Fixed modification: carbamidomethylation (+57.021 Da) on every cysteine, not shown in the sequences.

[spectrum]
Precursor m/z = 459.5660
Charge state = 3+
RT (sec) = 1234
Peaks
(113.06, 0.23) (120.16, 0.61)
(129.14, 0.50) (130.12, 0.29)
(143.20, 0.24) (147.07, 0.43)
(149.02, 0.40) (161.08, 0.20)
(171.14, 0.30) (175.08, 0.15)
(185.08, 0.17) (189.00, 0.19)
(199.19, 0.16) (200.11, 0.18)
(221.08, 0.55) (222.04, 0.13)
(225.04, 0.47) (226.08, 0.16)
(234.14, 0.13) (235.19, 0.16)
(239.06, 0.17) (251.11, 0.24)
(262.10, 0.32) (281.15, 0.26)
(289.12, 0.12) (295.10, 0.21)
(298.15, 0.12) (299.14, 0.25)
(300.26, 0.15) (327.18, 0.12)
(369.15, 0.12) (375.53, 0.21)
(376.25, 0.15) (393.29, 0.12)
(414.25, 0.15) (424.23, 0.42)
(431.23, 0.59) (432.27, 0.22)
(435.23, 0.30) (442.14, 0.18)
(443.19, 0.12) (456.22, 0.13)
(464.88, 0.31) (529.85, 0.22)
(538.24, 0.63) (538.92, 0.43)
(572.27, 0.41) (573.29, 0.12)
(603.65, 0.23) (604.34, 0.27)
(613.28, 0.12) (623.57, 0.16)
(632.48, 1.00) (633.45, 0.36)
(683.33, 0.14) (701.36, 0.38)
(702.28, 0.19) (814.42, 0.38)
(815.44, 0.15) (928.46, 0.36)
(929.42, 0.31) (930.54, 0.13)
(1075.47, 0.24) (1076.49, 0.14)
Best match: LGMFNIQ[Deamidated]HCKK [high, 98%]
Modifications: deamidation on Q7; Molecular formula: C60H97N17O16S2; Backbone bonds with an ion: 9 of 10; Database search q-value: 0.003; Source protein: Alpha-1-antitrypsin (SERPINA1, P01009); Taxon: Homo sapiens; Measured neutral mass: 1375.676 Da; Residues the ladder does not order: C9-K10
Annotated peaks: 120.16 immonium F, 129.14 y1-H2O, 143.20 a2, 147.07 y1, 171.14 b2, 431.23 b4-H2O, 432.27 b4-H2O isotope, 435.23 y3, 464.88 y7++, 538.24 y8++, 572.27 y4, 573.29 y4 isotope, 603.65 y9++, 632.48 y10++, 701.36 y5, 702.28 y5 isotope, 814.42 y6, 815.44 y6 isotope, 928.46 y7, 1075.47 y8, 1076.49 y8 isotope

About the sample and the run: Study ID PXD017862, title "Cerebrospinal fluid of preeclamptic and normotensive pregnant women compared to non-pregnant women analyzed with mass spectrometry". Biological source: Homo sapiens. Recorded for this sample: material: cerebrospinal fluid; clinical group: non-pregnant. Cleavage enzyme: trypsin. Recorded with HCD fragmentation (instrument: Orbitrap Fusion Lumos). Fragment tolerance: 0.5 m/z.